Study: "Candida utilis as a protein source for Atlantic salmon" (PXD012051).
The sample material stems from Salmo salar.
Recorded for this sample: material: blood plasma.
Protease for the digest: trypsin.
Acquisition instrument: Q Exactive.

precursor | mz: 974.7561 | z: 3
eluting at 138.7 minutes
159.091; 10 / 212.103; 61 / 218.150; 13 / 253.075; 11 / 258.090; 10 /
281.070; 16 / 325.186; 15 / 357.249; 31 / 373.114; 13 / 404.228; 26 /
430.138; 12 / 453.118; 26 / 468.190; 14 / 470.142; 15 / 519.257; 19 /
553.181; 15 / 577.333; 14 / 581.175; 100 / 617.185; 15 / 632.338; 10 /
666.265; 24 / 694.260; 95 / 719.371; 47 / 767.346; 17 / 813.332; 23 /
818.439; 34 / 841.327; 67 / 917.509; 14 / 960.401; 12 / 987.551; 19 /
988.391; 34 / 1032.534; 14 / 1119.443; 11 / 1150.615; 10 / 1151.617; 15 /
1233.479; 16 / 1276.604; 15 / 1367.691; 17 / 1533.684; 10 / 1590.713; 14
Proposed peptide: C(pyrocam)HGDQLFFMNVGPC(cam)DEDVVSLDWAK - fair
Fragment assignments: 218.150: y2, 404.228: y3, 519.257: y4, 632.338: y5, 719.371: y6, 818.439: y7, 917.509: y8, 1032.534: y9, 1276.604: y11, 1533.684: y13, 767.346: y13²⁺, 1590.713: y14, 281.070: b2, 453.118: b4, 581.175: b5, 694.260: b6, 841.327: b7, 988.391: b8, 1119.443: b9, 1233.479: b10, 253.075: a2, 553.181: a5, 666.265: a6, 813.332: a7, 960.401: a8, 258.090: int(PC(cam)), 373.114: int(PC(cam)D), 430.138: int(GPC(cam)D), 617.185: int(PC(cam)DED), 159.091: immonium W